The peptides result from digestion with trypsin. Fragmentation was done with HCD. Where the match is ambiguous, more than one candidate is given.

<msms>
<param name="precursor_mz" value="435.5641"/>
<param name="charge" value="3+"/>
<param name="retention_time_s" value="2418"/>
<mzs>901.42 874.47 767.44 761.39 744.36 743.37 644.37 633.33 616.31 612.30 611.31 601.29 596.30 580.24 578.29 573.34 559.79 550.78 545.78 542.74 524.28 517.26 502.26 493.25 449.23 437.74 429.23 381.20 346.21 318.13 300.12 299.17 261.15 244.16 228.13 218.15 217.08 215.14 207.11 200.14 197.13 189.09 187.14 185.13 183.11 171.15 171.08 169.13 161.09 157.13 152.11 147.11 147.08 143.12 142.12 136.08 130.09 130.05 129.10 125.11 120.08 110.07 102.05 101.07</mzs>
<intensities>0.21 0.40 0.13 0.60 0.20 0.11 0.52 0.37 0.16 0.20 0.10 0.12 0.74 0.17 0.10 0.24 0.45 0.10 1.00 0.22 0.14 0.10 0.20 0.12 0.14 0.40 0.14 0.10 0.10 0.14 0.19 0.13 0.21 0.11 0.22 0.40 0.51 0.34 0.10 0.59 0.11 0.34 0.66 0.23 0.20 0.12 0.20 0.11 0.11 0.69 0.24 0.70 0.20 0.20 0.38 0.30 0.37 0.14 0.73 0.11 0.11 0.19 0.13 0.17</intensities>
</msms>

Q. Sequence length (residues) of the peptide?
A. Its length is 11 residues.

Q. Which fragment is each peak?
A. 545.78 -> y9++, 596.30 -> y10++, 129.10 -> y1-H2O+, 147.11 -> y1+, 187.14 -> a2+, 761.39 -> y6+, 217.08 -> internal SE, 437.74 -> y7++, 874.47 -> y7+, 130.09 -> y1-NH3+, 633.33 -> y5+, 215.14 -> b2+, 189.09 -> internal TS, 261.15 -> y2+, 744.36 -> y6-NH3+, 171.08 -> internal TS-H2O, 502.26 -> y8++, 300.12 -> internal TSE-H2O, 101.07 -> imm(Q), 318.13 -> internal TSE, 429.23 -> y7-NH3++, 102.05 -> imm(E), 493.25 -> y8-H2O++, 161.09 -> internal TS-CO, 197.13 -> b2-H2O+, 381.20 -> y6++

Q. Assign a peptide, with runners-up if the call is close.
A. LTSEIQSRENK 0.99